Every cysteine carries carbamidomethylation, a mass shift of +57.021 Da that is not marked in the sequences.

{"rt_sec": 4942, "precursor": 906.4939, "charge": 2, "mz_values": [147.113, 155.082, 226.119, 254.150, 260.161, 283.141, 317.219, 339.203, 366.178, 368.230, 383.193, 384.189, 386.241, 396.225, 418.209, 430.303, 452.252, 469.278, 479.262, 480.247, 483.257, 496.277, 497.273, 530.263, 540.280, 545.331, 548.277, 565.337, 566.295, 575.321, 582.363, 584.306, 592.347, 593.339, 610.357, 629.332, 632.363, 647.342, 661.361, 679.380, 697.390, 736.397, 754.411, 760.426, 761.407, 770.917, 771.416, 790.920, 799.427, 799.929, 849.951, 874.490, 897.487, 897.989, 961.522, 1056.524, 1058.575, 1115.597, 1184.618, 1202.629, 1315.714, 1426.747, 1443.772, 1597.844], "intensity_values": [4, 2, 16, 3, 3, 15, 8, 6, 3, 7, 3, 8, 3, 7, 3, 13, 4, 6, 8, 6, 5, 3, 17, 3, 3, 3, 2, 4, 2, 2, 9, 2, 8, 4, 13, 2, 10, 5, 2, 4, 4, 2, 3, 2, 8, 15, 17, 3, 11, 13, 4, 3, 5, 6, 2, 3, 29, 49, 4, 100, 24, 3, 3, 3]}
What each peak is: 147.11 -> y1, 317.22 -> y3, 430.30 -> y4, 545.33 -> y5, 632.36 -> y6, 761.41 -> y7, 874.49 -> y8, 961.52 -> y9, 1058.58 -> y10, 1115.60 -> y11, 1202.63 -> y12, 1315.71 -> y13, 1443.77 -> y14, 770.92 -> y15++, 1597.84 -> y16, 799.43 -> y16++, 849.95 -> y17++, 497.27 -> b5, 610.36 -> b6, 697.39 -> b7, 754.41 -> b8, 1184.62 -> y12-H2O, 1426.75 -> y14-NH3, 790.92 -> y16-NH3++, 254.15 -> b3-H2O, 479.26 -> b5-H2O, 480.25 -> b5-NH3, 592.35 -> b6-H2O, 679.38 -> b7-H2O, 736.40 -> b8-H2O, 469.28 -> a5, 582.36 -> a6, 897.49 -> prec-H2O++, 155.08 -> int. GP, 226.12 -> int. PQ, 283.14 -> int. GPQ, 339.20 -> int. PQI, 384.19 -> int. TGPQ, 396.23 -> int. GPQI, 483.26 -> int. PQISG, 771.42 -> y15++ M+1, 799.93 -> y16++ M+1, 897.99 -> prec-H2O++ M+1
Putative IDs: {"LTGPQISGPSLESDLGLK": "almost certain"}
PTMs: none
Molecular formula: C79H134N20O28
Calculated monoisotopic mass: 1810.9676 Da
Precursor error: +3.1 ppm
Share of listed intensity explained: 88%
Backbone bonds with an ion: 16 of 17
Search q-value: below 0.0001

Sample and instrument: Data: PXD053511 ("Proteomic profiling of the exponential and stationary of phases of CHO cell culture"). Species: Cricetulus griseus. Conditions of this sample: strain: CHO-K1GS (non-antibody producing); material: cell pellet; medium: CD FortiCHO with 4 mM L-glutamine; treatment: cycloheximide before harvest; dose: 100 µg/ml for 5 min; time: 96 h (exponential phase). Peptides were produced with trypsin as the protease. MS instrument: Orbitrap Eclipse | fragmentation: HCD.